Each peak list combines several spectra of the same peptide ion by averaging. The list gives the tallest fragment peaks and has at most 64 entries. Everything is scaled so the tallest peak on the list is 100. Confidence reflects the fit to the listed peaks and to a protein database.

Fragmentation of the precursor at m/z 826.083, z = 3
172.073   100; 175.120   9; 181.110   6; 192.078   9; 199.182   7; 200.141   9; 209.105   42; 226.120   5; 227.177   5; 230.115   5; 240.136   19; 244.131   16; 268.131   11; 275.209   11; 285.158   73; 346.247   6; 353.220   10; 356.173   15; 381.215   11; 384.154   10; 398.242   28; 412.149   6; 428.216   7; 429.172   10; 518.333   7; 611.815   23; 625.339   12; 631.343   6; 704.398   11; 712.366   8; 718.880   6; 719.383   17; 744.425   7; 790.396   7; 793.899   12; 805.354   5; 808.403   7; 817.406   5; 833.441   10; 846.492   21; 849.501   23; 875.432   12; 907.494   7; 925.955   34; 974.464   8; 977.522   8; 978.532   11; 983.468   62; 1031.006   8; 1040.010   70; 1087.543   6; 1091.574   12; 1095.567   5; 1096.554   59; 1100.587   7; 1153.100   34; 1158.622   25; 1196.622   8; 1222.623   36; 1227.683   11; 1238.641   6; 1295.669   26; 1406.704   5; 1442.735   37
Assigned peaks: 172.073 -> b1 | 285.158 -> b2 | 1040.010 -> y18²⁺ | 983.468 -> y17²⁺ | 1096.554 -> y19²⁺ | 925.955 -> y16²⁺ | 1153.100 -> y20²⁺ | 398.242 -> b3 | 244.131 -> internal TAA | 793.899 -> y14²⁺ | 875.432 -> y15²⁺ | 268.131 -> b2-NH3 | 381.215 -> b3-NH3 | 275.209 -> y2 | 704.398 -> y7 | 833.441 -> y8 | 384.154 -> internal YYG | 200.141 -> internal AK | 712.366 -> y13²⁺ | 1031.006 -> y18-H2O²⁺ | 974.464 -> y17-H2O²⁺ | 518.333 -> y5 | 199.182 -> internal IL-CO | 346.247 -> y3 | 1238.641 -> p²⁺ | 1087.543 -> y19-H2O²⁺ | 1095.567 -> y10 | 1406.704 -> y13-NH3 | 227.177 -> internal IL | 226.120 -> internal TAA-H2O
Shortlist:
1. (+43.01)-QILLDTYYGRDYVEGETAAKK [confident, 99%]
Explained intensity: 58%
Bond coverage: 14 of 20
Source protein: Bifunctional aldehyde-alcohol dehydrogenase AdhE (adhE, P0A9Q7)
Location: 856-876
Taxon: Escherichia coli
Residues whose order the peaks leave open: G9-D11, Y12-V13, G15-E16, T17-A18

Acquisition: Sample origin: Escherichia coli. Fragmentation | HCD.